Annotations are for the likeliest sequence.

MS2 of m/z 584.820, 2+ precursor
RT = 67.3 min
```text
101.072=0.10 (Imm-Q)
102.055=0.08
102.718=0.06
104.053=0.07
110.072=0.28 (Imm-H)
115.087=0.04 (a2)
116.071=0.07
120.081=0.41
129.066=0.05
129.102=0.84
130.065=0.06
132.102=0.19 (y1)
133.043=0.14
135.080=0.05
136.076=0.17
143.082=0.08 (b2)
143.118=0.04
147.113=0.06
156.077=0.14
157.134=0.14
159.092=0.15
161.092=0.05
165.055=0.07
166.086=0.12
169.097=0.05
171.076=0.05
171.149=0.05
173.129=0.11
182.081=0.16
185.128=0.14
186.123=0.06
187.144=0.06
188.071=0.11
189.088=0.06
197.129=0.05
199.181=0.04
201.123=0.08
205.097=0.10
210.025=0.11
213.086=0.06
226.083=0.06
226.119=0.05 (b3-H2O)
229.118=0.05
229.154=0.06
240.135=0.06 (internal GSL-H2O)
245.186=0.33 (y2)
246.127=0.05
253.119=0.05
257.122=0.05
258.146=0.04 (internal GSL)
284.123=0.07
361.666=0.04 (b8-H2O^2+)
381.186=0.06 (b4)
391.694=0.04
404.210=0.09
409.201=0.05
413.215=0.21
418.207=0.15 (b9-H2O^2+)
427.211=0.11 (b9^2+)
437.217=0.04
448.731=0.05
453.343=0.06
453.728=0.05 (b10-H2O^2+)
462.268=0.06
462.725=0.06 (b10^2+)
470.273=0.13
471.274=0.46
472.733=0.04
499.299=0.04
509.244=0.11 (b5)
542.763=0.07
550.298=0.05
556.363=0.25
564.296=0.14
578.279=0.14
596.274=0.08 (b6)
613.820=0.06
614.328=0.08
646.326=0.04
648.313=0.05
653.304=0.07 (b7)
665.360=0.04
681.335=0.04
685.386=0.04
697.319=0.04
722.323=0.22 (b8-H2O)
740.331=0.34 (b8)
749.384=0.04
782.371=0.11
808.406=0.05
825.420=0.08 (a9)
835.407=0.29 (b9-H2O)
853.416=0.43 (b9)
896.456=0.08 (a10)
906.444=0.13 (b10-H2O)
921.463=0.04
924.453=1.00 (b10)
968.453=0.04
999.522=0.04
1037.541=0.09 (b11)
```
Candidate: AATHQSGSLALL (confident)
Modifications: none; Calculated monoisotopic mass: 1167.6248 Da; Backbone bonds with an ion: 9 of 11; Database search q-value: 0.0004; Protein match: Heme A synthase COX15 (COX15, Q7KZN9); Location: 384-395; Organism: Homo sapiens

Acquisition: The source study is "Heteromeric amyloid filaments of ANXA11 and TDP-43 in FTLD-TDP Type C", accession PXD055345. The analysed material came from Homo sapiens. Sample details: material: prefrontal cortex, sarkosyl-insoluble filament extract; clinical group: FTLD-TDP type C; extract: sarkosyl-insoluble, chymotrypsin digest; fraction: 3. The digestion used chymotrypsin. The peptide ions were fragmented by HCD; the mass spectrometer was Q Exactive Plus.